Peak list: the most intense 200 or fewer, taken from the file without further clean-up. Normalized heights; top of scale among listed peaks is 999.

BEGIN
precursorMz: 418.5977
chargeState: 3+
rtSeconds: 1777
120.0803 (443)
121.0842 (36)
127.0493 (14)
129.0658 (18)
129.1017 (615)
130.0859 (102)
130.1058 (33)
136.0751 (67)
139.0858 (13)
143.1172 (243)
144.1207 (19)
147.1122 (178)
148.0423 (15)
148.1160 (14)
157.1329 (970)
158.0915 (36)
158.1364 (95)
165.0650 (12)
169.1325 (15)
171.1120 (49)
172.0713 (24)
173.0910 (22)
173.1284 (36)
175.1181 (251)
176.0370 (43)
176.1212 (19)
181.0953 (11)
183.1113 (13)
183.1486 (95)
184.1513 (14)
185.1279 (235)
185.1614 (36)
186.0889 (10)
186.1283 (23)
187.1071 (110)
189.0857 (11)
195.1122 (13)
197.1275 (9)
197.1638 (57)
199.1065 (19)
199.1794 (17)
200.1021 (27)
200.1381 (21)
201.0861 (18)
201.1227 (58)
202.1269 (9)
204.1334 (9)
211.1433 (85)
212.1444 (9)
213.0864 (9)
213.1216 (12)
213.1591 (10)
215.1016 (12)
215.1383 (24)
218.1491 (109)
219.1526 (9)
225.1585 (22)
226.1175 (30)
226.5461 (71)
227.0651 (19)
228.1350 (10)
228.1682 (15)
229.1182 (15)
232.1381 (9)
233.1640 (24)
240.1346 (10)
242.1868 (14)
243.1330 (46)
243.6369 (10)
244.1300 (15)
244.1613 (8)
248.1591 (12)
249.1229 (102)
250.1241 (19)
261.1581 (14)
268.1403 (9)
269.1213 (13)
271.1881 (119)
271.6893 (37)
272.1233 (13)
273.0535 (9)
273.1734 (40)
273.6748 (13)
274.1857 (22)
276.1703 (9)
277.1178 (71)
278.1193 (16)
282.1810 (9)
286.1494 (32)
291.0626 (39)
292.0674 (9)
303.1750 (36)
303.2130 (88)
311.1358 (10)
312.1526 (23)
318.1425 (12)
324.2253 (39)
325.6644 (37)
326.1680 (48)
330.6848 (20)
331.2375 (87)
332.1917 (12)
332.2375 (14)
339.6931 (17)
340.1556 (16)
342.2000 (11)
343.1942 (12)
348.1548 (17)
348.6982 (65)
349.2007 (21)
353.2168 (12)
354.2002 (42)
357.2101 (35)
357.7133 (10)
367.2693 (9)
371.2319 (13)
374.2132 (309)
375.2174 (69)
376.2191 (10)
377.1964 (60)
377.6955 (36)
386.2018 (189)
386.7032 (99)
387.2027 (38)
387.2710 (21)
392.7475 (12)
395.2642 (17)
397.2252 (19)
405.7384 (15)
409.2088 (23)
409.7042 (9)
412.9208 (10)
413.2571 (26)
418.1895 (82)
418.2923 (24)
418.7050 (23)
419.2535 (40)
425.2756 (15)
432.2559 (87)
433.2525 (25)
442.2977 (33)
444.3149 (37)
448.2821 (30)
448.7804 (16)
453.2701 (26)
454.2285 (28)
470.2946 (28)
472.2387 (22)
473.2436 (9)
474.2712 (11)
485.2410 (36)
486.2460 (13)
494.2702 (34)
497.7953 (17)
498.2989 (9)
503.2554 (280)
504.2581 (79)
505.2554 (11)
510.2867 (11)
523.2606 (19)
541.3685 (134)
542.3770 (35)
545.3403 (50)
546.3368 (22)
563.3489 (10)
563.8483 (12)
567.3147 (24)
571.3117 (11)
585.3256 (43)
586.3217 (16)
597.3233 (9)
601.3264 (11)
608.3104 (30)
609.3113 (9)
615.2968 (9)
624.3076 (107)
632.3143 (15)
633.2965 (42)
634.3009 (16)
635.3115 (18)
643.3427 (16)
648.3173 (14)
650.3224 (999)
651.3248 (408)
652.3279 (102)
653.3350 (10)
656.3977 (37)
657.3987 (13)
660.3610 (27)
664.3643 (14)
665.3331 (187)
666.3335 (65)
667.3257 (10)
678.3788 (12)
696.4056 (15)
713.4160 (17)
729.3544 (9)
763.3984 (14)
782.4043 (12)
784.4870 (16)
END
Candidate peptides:
  KIEVKDPIIAK, 0.90
Modified residues: none
Chemical formula: C58H104N14O16
Cleavages seen: 9 of 10
From protein: DNA-directed RNA polymerase specialized sigma subunit, sigma24 (Ferpe_1563, H9UDN7)
Location: 154-164
Order not shown by the fragments: none
Peak labels: {"129.1017": "y1-H2O", "130.0859": "y1-NH3", "130.1058": "y1-H2O iso1", "147.1122": "y1", "148.1160": "y1 iso1", "200.1381": "y2-H2O", "201.1227": "y2-NH3", "202.1269": "y2-NH3 iso1", "218.1491": "y2", "219.1526": "y2 iso1", "225.1585": "b2-NH3", "242.1868": "b2", "271.1881": "y5^2", "271.6893": "y5^2 iso1", "348.6982": "b6-NH3^2", "349.2007": "b6-NH3^2 iso1", "353.2168": "b3-H2O", "354.2002": "b3-NH3", "357.2101": "b6^2", "357.7133": "b6^2 iso1", "371.2319": "b3", "392.7475": "y7^2", "397.2252": "b7-NH3^2", "405.7384": "b7^2", "412.9208": "precursor-NH3^3", "442.2977": "a4", "444.3149": "y4", "453.2701": "b4-NH3", "470.2946": "b4", "497.7953": "y9-H2O^2", "498.2989": "y9-H2O^2 iso1", "541.3685": "y5", "542.3770": "y5 iso1", "545.3403": "b10-H2O^2", "563.3489": "y10^2", "563.8483": "y10^2 iso1", "656.3977": "y6", "657.3987": "y6 iso1", "713.4160": "b6", "784.4870": "y7"}

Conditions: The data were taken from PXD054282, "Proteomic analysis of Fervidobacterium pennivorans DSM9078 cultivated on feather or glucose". The sample comes from Fervidobacterium pennivorans DSM 9078. The sample: strain: DSM 9078; genome: CP003260. Proteins were digested with trypsin. Instrument of acquisition: Orbitrap Exploris 480.